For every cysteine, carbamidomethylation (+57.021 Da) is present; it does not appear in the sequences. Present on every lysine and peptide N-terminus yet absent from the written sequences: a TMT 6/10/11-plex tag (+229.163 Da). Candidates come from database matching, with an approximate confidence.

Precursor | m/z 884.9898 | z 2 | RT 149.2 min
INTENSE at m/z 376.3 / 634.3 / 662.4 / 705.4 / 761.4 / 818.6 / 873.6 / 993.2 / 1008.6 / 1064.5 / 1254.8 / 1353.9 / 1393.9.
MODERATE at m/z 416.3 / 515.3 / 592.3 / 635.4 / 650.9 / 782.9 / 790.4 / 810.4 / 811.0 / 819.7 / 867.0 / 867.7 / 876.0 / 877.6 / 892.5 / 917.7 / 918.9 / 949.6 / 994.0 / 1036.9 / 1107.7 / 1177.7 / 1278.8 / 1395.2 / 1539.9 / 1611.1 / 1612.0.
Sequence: WVFVMGDLTDK, 99%
Chemical formula: C77[13C]8H131N15[15N]2O21S
Calculated monoisotopic mass: 1767.9635 Da
Precursor error: +0.9 ppm
Matched intensity: 57%
Source protein: Transport protein particle (TRAPP) component (PAPYR_4871, A0ABQ8UJB8)
Taxon: Paratrimastix pyriformis
Order taken from the database: none
Peak identities:
y4 705.4
y9 1254.8
b10 1393.9
b4 761.4
b7 1064.5
a3 634.3
y1 376.3
y7 1008.6
y10 1353.9
b3 662.4
b2 515.3
b1 416.3
y8 1107.7
precursor-H2O²⁺ 876.0
y6 877.6
b8 1177.7
b9 1278.8
y3 592.3
b5 892.5
b6 949.6

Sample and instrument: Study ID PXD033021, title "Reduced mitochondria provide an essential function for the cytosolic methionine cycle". Organism: Paratrimastix pyriformis. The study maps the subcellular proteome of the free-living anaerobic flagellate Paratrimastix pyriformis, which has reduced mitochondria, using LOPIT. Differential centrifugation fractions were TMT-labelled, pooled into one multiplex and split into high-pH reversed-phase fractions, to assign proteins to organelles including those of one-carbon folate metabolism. The sample: material: cells; tmt channels: differential centrifugation subcellular fractions (LOPIT). The digestion used trypsin. Fragmentation: CID; instrument: Orbitrap Fusion. Fragment tolerance: 0.5 m/z.